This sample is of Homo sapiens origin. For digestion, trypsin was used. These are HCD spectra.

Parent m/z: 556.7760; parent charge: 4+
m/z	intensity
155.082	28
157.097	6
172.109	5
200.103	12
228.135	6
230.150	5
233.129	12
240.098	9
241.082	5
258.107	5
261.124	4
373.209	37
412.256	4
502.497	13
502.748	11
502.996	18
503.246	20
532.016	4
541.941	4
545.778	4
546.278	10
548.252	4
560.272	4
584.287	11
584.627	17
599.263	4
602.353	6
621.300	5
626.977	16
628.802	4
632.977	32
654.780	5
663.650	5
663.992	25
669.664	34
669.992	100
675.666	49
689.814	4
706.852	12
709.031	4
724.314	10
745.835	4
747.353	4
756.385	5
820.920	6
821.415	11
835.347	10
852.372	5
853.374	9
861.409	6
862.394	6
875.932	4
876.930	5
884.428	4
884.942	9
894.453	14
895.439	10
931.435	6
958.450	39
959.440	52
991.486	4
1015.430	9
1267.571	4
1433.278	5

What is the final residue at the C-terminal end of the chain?
Lysine, symbol K.

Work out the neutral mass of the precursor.
Neutral mass: 2223.075 Da; formula: (m/z − 1.00728) × 4.

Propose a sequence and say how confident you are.
1. [Carbamyl]-GVQEQQVRHEC[Carbamidomethyl]EVTKPEK (confident)

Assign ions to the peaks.
373.209 -> y(3)+, 602.353 -> y(5)+, 560.272 -> y(9)++, 628.802 -> y(10)++, 706.852 -> y(11)++, 756.385 -> y(12)++, 632.977 -> y(15)+++, 675.666 -> y(16)+++, 200.103 -> b(2)+, 862.394 -> b(14)++, 875.932 -> y(14)-NH3++, 172.109 -> a(2)+

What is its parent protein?
Zinc finger and SCAN domain-containing protein 26 (ZSCAN26, Q16670), residues 159 to 176.

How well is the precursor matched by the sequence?
Calculated m/z: 556.7748; error: +2.1 ppm.

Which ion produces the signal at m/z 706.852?
At m/z 706.852: y(11)++, corresponding to the last 11 residues (RHECEVTKPEK), charge 2+.

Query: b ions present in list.
b2 and b14.